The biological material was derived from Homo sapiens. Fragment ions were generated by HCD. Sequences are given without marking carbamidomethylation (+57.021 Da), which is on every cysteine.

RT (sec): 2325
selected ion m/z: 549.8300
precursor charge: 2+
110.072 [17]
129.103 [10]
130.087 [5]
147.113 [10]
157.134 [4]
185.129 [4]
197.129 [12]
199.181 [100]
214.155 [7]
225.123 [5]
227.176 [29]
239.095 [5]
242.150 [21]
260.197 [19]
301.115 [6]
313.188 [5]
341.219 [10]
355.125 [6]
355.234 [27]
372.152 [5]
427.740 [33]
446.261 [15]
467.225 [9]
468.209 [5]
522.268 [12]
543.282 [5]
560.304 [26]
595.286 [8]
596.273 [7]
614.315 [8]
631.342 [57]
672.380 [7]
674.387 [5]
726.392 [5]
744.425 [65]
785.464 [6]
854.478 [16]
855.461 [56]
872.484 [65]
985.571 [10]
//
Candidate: IIQLANGELK 0.99
Modifications: none; Error: +0.9 ppm; Matched intensity: 84%; Taxon: Homo sapiens; Measured neutral mass: 1097.645 Da; Residues the ladder does not order: G7-E8
Peaks accounted for: 129.103: y1-H2O, 130.087: y1-NH3, 147.113: y1, 157.134: int. LA-CO, 185.129: int. LA, 199.181: a2, 214.155: int. IQ-CO, 227.176: b2, 242.150: int. IQ, 260.197: y2, 301.115: int. NGE, 313.188: int. QLA, 355.234: b3, 372.152: int. ANGE, 427.740: y8-H2O++, 446.261: y4, 543.282: y5-NH3, 560.304: y5, 614.315: y6-NH3, 631.342: y6, 744.425: y7, 854.478: y8-H2O, 855.461: y8-NH3, 872.484: y8, 985.571: y9